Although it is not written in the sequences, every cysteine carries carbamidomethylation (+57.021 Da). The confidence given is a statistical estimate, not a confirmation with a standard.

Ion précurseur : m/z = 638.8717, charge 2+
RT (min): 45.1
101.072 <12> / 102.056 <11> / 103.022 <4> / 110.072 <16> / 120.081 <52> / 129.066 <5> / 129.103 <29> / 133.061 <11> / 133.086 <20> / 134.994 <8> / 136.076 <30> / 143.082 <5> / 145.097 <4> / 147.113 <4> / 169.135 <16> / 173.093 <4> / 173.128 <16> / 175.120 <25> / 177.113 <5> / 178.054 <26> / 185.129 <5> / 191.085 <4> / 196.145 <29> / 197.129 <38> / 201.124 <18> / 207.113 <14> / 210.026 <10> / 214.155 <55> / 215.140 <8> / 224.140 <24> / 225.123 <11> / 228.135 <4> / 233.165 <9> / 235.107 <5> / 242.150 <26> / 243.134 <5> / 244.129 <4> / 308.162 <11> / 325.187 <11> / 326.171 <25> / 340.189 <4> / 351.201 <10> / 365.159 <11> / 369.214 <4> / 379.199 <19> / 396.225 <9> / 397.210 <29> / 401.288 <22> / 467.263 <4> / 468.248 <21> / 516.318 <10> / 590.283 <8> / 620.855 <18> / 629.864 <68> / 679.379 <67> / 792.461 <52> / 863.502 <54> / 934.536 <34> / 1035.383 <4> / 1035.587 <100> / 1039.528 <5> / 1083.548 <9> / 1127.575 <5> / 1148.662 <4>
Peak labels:
  101.072 a1
  136.076 imm(Y)
  143.082 AA internal
  145.097 TA-CO internal
  173.093 TA internal
  175.120 y1
  185.129 AI internal
  197.129 LT-H2O internal
  214.155 a2
  215.140 LT internal
  224.140 b2-H2O
  225.123 b2-NH3
  242.150 b2
  244.129 TAA internal
  325.187 b3-H2O
  326.171 b3-NH3
  340.189 y5++
  396.225 b4-H2O
  397.210 b4-NH3
  401.288 y3
  467.263 b5-H2O
  468.248 b5-NH3
  516.318 y4
  629.864 precursor-H2O++
  679.379 y5
  792.461 y6
  863.502 y7
  934.536 y8
  1035.587 y9
  1148.662 y10
Leading candidate: QLTAAIYDLLR
Probability correct: 0.99
Molecular formula: C58H97N15O17
Precursor mass error: +8.0 ppm
Precursor neutral mass: 1275.729 Da
Order not shown by the fragments: none

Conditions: Taxonomy: Homo sapiens. Conditions of this sample: strain: HUVEC; material: endothelial cell lysate immunoprecipitate; treatment: VEGF; time: 60 min; extract: control IP (mouse IgG); method: nanoLC-MS/MS Q Exactive, label-free DDA. Fragmentation used: HCD.